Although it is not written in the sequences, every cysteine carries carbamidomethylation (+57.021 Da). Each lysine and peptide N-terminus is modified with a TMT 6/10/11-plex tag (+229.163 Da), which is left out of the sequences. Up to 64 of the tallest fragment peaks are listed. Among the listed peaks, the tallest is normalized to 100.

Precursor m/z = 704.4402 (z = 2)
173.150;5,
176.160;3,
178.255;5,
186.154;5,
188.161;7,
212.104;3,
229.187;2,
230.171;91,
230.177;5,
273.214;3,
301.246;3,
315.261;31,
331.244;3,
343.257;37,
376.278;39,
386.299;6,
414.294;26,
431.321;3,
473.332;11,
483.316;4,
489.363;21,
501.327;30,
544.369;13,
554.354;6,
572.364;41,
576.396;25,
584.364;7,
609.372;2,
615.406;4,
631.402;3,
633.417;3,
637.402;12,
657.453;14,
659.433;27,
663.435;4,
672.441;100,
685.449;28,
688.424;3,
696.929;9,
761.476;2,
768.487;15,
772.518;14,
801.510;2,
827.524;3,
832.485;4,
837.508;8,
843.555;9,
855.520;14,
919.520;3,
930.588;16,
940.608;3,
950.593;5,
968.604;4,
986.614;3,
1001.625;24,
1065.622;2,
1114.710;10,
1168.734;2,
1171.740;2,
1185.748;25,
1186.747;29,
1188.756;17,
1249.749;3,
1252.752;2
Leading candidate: LASALM[Oxidation]SIK (prob. 99%)
Modifications: oxidation on M6 | Molecular formula: C57[13C]8H116N12[15N]2O17S | Precursor error: +6.1 ppm | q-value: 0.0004 | Species: Desulfitobacterium hafniense | Observed mass: 1406.866 Da | Order not shown by the fragments: none
Marked peaks: 230.17 [cleaved tag]; 315.26 [a1]; 343.26 [b1]; 376.28 [y1]; 386.30 [a2]; 414.29 [b2]; 473.33 [a3]; 483.32 [b3-H2O]; 489.36 [y2]; 501.33 [b3]; 544.37 [a4]; 554.35 [b4-H2O]; 572.36 [b4]; 576.40 [y3]; 657.45 [a5]; 659.43 [y4-CH4SO]; 672.44 [p-CH4SO^2]; 685.45 [b5]; 768.49 [b6-CH4SO]; 772.52 [y5-CH4SO]; 832.49 [b6]; 843.56 [y6-CH4SO]; 855.52 [b7-CH4SO]; 919.52 [b7]; 930.59 [y7-CH4SO]; 968.60 [b8-CH4SO]; 1001.63 [y8-CH4SO]; 1065.62 [y8]

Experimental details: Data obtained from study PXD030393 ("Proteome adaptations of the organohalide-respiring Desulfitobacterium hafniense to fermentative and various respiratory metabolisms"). The sample material stems from Desulfitobacterium hafniense DCB-2. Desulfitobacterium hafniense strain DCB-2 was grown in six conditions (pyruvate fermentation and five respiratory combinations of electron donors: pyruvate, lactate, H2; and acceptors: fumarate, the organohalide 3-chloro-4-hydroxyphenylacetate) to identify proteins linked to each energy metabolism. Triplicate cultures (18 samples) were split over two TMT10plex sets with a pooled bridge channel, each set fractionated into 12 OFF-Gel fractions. The sample: strain: DCB-2; material: cells; extract: OFF-Gel peptide fraction; fraction: 12. Proteolytic enzyme: trypsin. Instrument and fragmentation method: Orbitrap Fusion Lumos, HCD.